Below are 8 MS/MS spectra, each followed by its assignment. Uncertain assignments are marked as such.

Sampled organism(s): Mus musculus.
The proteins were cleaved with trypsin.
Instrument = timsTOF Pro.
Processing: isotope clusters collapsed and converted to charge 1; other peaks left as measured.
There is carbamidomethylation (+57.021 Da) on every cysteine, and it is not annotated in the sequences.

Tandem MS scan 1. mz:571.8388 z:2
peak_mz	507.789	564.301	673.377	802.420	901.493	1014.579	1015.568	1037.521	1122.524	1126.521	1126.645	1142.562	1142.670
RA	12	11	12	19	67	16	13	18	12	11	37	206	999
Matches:
1) KLVELIGENK	55%
2) KIVEK[hydroxyisobutyryl]HFR	30%
Matched peaks, assuming the first:
mz,ion
1142.670,precursor
901.493,y8
802.420,y7
1014.579,y9
507.789,y9^2
673.377,y6

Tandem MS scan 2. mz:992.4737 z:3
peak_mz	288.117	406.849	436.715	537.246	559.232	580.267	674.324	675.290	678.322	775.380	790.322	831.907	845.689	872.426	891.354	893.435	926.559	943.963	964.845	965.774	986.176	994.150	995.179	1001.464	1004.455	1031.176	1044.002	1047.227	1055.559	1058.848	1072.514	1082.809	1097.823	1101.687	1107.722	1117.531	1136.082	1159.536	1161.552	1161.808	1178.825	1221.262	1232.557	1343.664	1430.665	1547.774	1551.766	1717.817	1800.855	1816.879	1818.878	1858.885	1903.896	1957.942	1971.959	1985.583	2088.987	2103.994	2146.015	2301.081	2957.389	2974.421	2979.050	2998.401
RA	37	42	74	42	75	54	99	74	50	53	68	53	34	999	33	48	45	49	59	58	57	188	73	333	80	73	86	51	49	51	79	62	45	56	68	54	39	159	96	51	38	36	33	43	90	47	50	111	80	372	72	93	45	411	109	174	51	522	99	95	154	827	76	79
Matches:
1) TSNTN[Deamidated]GVDTILDK[hydroxyisobutyryl]VDGVSAEPTPESWR	35%
2) TSN[Deamidated]TNGVDTILDK[hydroxyisobutyryl]VDGVSAEPTPESWR	5%
Matched peaks, assuming the first:
mz,ion
872.426,y7
2103.994,b20
1957.942,b19-17
1816.879,b17
1001.464,y8
1159.536,y10
1717.817,b16
1971.959,y17
674.324,y5
2301.081,y20
1858.885,y16
1430.665,y13
1044.002,b20-17^2
1004.455,b10
1072.514,y9
675.290,b7
436.715,y7^2
790.322,b8
1117.531,b11
580.267,y10^2
775.380,y6
943.963,b18-17^2
1903.896,b18
288.117,int. SAE
891.354,b9
1232.557,b12

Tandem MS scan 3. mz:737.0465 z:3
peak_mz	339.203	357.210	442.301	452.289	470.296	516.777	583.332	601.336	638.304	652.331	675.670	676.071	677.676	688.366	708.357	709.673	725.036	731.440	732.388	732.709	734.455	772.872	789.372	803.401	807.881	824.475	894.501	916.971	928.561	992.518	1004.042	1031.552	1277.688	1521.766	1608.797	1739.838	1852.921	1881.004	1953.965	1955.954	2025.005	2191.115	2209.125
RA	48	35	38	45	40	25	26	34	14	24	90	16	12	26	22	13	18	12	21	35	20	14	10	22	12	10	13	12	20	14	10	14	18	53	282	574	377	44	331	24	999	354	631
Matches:
1) AIATLMSDEVFHDIAYK[hydroxyisobutyryl]AK	85%
PTMs: hydroxyisobutyrylation on K17; Theoretical neutral mass: 2208.1137 Da; Error: +1.8 ppm; Explained intensity: 83%; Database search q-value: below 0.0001; Species: Mus musculus
Matched peaks:
mz,ion
2025.005,y17
2209.125,precursor
1739.838,y14
1852.921,y15
1953.965,y16
1608.797,y13
675.670,y17^3
1521.766,y12
339.203,b4-18
452.289,b5-18
470.296,b5
442.301,a5
357.210,b4
601.336,b6
583.332,b6-18
688.366,b7
803.401,b8
1277.688,y10
1031.552,y8
894.501,y7
807.881,b15^2

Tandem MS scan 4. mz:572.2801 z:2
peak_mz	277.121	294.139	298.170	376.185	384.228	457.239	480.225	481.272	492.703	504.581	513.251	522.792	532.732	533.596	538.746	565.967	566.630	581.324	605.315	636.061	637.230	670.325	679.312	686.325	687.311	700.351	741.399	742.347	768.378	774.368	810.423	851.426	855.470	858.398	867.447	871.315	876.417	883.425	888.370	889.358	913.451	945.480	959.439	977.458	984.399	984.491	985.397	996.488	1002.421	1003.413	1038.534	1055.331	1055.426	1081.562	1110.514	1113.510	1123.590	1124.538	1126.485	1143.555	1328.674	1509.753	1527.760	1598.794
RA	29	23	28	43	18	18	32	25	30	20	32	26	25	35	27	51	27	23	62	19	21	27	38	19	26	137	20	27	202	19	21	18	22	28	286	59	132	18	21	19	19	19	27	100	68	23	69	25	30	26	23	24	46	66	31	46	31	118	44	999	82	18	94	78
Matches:
1) FEVYEK[hydroxyisobutyryl]KD	45%
2) FEVYEKK[hydroxyisobutyryl]D	45%
Species: Mus musculus
Matched peaks, assuming the first:
mz,ion
1143.555,precursor
867.447,y6
768.378,y5
605.315,y4
376.185,b3
277.121,b2
996.488,y7

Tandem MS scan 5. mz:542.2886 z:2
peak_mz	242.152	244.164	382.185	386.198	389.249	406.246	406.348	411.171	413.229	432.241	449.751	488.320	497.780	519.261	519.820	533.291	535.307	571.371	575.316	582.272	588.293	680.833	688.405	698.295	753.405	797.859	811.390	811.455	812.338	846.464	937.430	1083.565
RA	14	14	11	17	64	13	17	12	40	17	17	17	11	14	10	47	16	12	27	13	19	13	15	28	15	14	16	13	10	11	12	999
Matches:
1) GQSHWVK[hydroxyisobutyryl]R	40%
Matched peaks:
mz,ion
1083.565,precursor
389.249,y2
533.291,precursor-18^2
488.320,y3
449.751,y6^2
811.455,y5

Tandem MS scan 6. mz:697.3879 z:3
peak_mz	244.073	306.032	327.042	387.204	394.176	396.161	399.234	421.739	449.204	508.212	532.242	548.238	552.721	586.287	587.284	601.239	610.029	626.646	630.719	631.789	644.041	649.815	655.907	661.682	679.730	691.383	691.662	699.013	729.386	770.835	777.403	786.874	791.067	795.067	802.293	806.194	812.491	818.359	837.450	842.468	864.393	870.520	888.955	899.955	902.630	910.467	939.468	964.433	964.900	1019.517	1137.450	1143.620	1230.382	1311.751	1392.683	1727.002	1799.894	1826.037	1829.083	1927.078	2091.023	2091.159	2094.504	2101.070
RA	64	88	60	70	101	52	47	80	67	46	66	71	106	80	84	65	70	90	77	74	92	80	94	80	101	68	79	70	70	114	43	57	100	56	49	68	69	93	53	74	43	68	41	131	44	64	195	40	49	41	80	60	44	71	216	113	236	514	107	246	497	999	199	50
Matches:
1) YTTTQQVVK[hydroxyisobutyryl]LIGSHTISK	35%
Matched peaks:
mz,ion
1826.037,y16
1927.078,y17
421.739,y8^2
842.468,y8
729.386,y7
691.383,precursor-18^3
449.204,b4-18

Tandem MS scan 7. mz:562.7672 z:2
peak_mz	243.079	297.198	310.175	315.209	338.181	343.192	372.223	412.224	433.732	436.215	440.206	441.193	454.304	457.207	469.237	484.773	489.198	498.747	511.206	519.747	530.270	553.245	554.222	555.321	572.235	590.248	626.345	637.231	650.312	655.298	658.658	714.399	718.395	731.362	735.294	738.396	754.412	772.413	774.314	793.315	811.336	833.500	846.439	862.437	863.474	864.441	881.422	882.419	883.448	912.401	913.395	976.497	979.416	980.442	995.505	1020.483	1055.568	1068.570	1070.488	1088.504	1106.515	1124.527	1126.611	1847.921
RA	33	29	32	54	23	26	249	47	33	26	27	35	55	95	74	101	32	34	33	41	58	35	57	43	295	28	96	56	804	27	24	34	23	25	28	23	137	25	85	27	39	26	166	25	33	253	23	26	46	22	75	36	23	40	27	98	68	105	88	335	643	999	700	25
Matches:
1) EMK[hydroxyisobutyryl]DYGPAK	90%
PTMs: hydroxyisobutyrylation on K3; Theoretical neutral mass: 1123.5220 Da; Error: -1.9 ppm; Explained intensity: 43%; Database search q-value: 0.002; Species: Mus musculus
Matched peaks:
mz,ion
1124.527,precursor
650.312,y6
572.235,b4-18
864.441,y7
372.223,y4
846.439,y7-18
457.207,b3-18
243.079,b2-18
735.294,b5-18
590.248,b4
793.315,b6-17

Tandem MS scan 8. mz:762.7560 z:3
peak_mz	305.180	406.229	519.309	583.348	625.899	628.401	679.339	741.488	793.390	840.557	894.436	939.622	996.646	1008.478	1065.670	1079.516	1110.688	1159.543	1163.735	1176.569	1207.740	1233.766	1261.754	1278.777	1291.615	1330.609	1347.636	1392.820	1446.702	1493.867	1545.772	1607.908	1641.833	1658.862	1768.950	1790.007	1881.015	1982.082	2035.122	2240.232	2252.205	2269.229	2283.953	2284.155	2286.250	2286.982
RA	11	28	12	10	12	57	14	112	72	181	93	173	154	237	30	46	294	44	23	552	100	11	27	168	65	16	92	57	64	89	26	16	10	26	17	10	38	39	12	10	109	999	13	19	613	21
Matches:
1) KSVK[hydroxyisobutyryl]VIVVGNPANTNCLTASK	85%
PTMs: hydroxyisobutyrylation on K4; Theoretical neutral mass: 2285.2413 Da; Error: +2.1 ppm; Explained intensity: 72%; Species: Mus musculus
Matched peaks:
mz,ion
2286.250,precursor
1176.569,y11
1110.688,b10
1008.478,y9
840.557,b7
939.622,b8
1278.777,b12
996.646,b9
741.488,b6
1207.740,b11
894.436,y8
1347.636,y13
1493.867,b14
793.390,y7
1446.702,y14
1392.820,b13
628.401,b5
1079.516,y10
1159.543,y11-17
1982.082,b18
1881.015,b17
406.229,y4
1261.754,b12-17
1545.772,y15
1658.862,y16
1607.908,b15
1330.609,y13-17
679.339,y6
2035.122,b19-18
519.309,y5
305.180,y3
1641.833,y16-17